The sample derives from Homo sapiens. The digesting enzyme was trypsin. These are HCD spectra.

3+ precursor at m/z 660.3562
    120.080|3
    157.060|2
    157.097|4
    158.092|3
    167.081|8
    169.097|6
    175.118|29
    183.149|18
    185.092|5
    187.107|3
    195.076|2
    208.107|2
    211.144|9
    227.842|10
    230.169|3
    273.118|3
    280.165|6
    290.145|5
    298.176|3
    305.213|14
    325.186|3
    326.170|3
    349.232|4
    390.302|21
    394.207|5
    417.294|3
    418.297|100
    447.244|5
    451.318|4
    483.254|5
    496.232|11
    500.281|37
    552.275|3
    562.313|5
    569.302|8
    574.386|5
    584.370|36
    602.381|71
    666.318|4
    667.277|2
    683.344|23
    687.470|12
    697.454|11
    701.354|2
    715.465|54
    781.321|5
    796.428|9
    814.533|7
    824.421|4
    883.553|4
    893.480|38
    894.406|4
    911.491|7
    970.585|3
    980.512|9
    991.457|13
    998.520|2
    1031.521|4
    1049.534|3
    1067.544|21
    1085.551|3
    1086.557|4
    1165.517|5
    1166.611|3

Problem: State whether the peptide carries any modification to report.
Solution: Yes, a TMTpro tag on the N-terminus and phosphorylation on S11.

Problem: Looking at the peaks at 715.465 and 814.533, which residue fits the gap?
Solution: For a gap of 99.068, the match is valine (V), with residue mass 99.068.

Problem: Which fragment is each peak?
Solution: 175.118 is y1 +R, 290.145 is y2 +D, 500.281 is y4 +PL, 667.277 is y5 +S(ph), 781.321 is y6 +N, 894.406 is y7 +L, 991.457 is y8 +P, 496.232 is y8(2+), 1165.517 is y10 +SS, 418.297 is b1 +(tmtpro)-I, 602.381 is b3 +PS, 715.465 is b4 +I, 814.533 is b5 +V, 158.092 is y1-NH3, 273.118 is y2-NH3, 483.254 is y4-NH3, 569.302 is y5-H3PO4, 683.344 is y6-H3PO4, 796.428 is y7-H3PO4, 893.480 is y8-H3PO4, 447.244 is y8-H3PO4(2+), 980.512 is y9-H3PO4, 1067.544 is y10-H3PO4, 1166.611 is y11-H3PO4, 584.370 is b3-H2O, 697.454 is b4-H2O, 883.553 is b6-H2O, 970.585 is b7-H2O, 390.302 is a1, 574.386 is a3, 687.470 is a4, 157.097 is internal-PS-CO, 167.081 is internal-PS-H2O, 169.097 is internal-VS-H2O, 183.149 is internal-PL-CO, 185.092 is internal-PS, 187.107 is internal-VS, 211.144 is internal-PL, 280.165 is internal-PSI-H2O, 298.176 is internal-PSI, 325.186 is internal-PLN, 326.170 is internal-PLD, 305.213 is whole tag

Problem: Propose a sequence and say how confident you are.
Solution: (tmtpro)-IPSIVSSPLNS(ph)PLDR
Assignment confidence: firm

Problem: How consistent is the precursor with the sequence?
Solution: The computed m/z is 660.3560; the error is therefore +0.3 ppm.